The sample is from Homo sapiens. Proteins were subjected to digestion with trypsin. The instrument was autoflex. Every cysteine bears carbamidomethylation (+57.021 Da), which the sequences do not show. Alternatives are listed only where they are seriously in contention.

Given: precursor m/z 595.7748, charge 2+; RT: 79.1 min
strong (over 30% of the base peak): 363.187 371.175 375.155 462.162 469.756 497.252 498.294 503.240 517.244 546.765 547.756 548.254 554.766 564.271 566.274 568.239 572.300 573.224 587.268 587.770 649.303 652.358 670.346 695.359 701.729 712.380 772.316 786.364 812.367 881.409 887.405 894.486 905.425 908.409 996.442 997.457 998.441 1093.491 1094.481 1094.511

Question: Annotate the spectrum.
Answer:
695.359  y5
881.409  y7
996.442  y8
1093.491  y9
772.316  b7
998.441  b9-H2O
587.268  parent-NH3++

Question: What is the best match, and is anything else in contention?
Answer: {"PPDGEFELMR": "99%"}

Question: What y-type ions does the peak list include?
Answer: y5, y7, y8 and y9.

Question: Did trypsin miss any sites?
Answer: No.

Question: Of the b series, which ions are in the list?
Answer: b7.

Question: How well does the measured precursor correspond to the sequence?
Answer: The calculated m/z is 595.7792, so the error is -7.3 ppm.